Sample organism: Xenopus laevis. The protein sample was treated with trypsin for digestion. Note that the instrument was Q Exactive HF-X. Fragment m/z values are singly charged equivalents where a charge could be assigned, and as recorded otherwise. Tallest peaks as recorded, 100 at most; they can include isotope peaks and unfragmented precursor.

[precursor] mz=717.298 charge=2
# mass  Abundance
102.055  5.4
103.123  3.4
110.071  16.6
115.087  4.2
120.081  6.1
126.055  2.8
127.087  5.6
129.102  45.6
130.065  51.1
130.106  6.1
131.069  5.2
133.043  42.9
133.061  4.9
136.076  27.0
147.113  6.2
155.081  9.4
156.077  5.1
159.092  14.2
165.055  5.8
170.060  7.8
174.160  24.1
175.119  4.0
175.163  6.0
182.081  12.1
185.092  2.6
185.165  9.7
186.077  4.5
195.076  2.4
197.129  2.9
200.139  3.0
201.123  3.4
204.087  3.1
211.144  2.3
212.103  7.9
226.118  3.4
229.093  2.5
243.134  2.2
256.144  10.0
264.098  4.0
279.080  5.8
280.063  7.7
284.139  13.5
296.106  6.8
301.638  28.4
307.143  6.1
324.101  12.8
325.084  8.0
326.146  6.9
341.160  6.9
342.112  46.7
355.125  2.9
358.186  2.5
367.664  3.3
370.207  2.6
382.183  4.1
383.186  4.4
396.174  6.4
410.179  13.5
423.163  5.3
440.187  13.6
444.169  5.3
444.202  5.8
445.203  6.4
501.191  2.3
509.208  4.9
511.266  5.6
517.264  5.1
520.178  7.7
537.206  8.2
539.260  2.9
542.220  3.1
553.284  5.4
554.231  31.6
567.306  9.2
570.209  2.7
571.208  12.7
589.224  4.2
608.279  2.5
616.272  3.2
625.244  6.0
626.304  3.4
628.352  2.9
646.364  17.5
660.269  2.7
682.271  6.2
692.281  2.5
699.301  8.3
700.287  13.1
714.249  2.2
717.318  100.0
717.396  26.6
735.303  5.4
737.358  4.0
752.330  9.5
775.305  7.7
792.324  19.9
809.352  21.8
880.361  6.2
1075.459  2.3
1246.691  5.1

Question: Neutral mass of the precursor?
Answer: Subtract 1.00728 from the m/z and multiply the result by 2: 1432.581 Da.

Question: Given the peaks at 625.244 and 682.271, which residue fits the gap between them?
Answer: It works out to 57.027, which fits glycine (G) (residue mass 57.021).

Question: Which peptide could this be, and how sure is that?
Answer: NPNNNPTGPWC[Carbamidomethyl]Y - 0.99

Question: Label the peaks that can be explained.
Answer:
Imm-C(cam) 133.043
Imm-Y 136.076
Imm-W 159.092
y1 182.081
b2-NH3 195.076
b2 212.103
y2-H2O 324.101
b3 326.146
int. GPW 341.160
y2 342.112
b4-NH3 423.163
b4 440.187
int. PWC[Carbamidomethyl] 444.169
int. GPWC[Carbamidomethyl] 501.191
b5-NH3 537.206
int. PTGPW 539.260
b5 554.231
y4 625.244
y5 682.271
b7-NH3 735.303
b7 752.330
b8-NH3 792.324
b8 809.352
y7 880.361
b10-NH3 1075.459

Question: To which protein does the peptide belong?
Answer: Prothrombin (LOC443652, Q6GNK4), residues 165 to 176 (shared; other genes: 2).

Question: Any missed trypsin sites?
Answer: It has none.

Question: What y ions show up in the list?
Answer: y1, y2, y4, y5 and y7.

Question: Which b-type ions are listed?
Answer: b2, b3, b4, b5, b7 and b8.